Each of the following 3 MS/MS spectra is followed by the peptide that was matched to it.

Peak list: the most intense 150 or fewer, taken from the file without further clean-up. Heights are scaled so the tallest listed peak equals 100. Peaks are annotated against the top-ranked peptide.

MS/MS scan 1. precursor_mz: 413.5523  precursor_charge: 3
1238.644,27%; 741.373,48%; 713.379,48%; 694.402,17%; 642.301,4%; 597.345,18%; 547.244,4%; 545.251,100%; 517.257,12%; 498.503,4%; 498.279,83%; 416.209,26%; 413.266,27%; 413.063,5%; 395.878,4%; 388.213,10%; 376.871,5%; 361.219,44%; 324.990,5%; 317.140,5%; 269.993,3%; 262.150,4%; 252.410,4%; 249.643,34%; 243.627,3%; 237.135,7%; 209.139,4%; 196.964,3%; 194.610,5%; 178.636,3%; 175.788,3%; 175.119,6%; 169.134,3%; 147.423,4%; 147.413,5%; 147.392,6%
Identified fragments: y1 +R 175.12, y2 +S 262.15, y3 +V 361.22, y4 +H 498.28, y4(2+) 249.64, y5 +V 597.35, y6 +P 694.40, b2 +RC[Carbamidomethyl] 317.14, b3 +V 416.21, b4 +E 545.25, b5 +P 642.30, b6 +V 741.37, a3 388.21, a4 517.26, a6 713.38, prec 1238.64, VH-28 internal 209.14, VH internal 237.14
Likeliest peptide: RC[Carbamidomethyl]VEPVHVSR
Probability: 99%

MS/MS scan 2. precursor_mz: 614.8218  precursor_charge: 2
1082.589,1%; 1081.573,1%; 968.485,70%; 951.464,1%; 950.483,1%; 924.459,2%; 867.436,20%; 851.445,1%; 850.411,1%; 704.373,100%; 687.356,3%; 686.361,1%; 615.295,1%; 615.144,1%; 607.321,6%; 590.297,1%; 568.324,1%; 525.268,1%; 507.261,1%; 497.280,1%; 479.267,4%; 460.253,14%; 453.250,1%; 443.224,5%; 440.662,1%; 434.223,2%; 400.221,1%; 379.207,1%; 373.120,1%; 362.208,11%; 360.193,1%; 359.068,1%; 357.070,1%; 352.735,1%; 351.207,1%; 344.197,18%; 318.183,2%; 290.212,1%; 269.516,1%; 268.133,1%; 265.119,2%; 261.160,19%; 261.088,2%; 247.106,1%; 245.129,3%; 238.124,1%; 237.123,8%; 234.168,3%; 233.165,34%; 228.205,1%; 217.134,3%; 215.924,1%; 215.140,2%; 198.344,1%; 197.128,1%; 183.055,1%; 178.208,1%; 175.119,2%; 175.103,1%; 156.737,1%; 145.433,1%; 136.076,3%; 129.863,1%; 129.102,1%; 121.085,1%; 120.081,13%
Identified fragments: y1 +R 175.12, y4 +PST 460.25, y5 +F 607.32, y6 +P 704.37, y7 +Y 867.44, y7(2+) 434.22, y8 +T 968.49, y9 +I 1081.57, b2 +FI 261.16, b3 +T 362.21, b4 +Y 525.27, y4-17 443.22, y5-17 590.30, y6-18 686.36, y7-17 850.41, y8-17 951.46, b3-18 344.20, b4-18 507.26, a2 233.17, IT-18 internal 197.13, IT internal 215.14, PF-28 internal 217.13, TY-28 internal 237.12, PF internal 245.13, TY-18 internal 247.11, TY internal 265.12, immonium F 120.08, immonium Y 136.08, immonium F iso1 121.09, a2 iso1 234.17, TY-28 internal iso1 238.12
Likeliest peptide: FITYPFPSTR
Probability: 99%

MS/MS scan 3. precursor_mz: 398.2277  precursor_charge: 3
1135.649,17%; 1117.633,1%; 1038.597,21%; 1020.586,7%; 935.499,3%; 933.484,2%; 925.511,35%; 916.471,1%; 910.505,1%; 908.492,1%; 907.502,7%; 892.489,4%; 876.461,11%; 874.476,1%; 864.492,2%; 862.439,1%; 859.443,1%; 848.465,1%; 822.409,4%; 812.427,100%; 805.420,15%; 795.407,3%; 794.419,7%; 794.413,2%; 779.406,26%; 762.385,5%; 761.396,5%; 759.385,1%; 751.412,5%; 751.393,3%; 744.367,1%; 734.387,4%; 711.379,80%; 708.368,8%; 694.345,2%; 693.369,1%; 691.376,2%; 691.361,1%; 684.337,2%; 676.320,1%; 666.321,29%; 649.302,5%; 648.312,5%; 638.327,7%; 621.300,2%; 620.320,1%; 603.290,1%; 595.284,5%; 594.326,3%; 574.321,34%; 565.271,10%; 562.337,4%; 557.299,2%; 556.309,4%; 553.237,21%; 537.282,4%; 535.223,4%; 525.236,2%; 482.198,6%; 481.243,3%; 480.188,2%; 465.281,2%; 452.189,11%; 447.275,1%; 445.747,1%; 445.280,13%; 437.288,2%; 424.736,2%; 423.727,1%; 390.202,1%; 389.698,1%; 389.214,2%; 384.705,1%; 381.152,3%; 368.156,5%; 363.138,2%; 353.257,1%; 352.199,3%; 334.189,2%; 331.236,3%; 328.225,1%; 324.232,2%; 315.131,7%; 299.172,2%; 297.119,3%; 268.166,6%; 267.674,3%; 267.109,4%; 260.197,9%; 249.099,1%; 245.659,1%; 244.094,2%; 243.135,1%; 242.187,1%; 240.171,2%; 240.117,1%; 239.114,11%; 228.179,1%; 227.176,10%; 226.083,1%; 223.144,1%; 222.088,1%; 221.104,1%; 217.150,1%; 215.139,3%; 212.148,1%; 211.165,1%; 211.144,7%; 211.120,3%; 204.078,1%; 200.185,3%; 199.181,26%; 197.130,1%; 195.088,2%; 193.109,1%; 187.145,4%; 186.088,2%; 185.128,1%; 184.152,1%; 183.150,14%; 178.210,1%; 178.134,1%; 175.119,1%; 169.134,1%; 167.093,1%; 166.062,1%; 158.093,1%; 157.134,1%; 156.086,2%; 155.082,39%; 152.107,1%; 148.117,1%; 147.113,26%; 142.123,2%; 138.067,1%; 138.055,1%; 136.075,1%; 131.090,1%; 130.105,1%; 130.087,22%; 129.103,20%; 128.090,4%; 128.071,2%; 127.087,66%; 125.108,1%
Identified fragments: y1 +K 147.11, y2 +L 260.20, y3 +A 331.24, y4 +N 445.28, y4(2+) 223.14, y5 +E 574.32, y6 +H 711.38, y7 +T 812.43, y8 +L 925.51, y9 +L 1038.60, y10 +P 1135.65, b2 +GP 155.08, b3 +L 268.17, b8 862.44, b9 +A 933.48, y1-18 129.10, y1-17 130.09, y2-18 242.19, y5-18 556.31, y5-17 557.30, y6-18 693.37, y7-18 794.41, y7-17 795.41, y8-18 907.50, y8-17 908.49, y9-18 1020.59, y10-18 1117.63, a2 127.09, a3 240.17, AL-28 internal 157.13, NA-28 internal 158.09, PL-28 internal 183.15, AL internal 185.13, NA internal 186.09, LT-28 internal 187.15, LT-18 internal 197.13, LL-28 internal 199.18, TH-28 internal 211.12, PL internal 211.14, LT internal 215.14, TH-18 internal 221.10, EN-18 internal 226.08, LL internal 227.18, TH internal 239.11, EN internal 244.09, HE-18 internal 249.10, HE internal 267.11, ENA-18 internal 297.12, NAL internal 299.17, ENA internal 315.13, LLT internal 328.23, LTH-18 internal 334.19, LTH internal 352.20, THE internal 368.16, HEN internal 381.15, HENA internal 452.19, LLTH internal 465.28, LTHE internal 481.24, THEN internal 482.20, PLLTH internal 562.34, PLLTHE internal 691.38, a2 iso1 128.09, y1-18 iso1 130.11, y1-17 iso1 131.09, y1 iso1 148.12, b2 iso1 156.09, PL-28 internal iso1 184.15, LL-28 internal iso1 200.19, PL internal iso1 212.15, LL internal iso1 228.18, TH internal iso1 240.12
Likeliest peptide: GPLLTHENALK
Probability: 99%

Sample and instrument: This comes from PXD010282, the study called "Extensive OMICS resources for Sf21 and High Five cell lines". The study covers Spodoptera frugiperda and Trichoplusia ni. Proteins were digested with trypsin. Peaks come from MaxQuant's processed lists, in which most multiply charged fragments are given as 1+.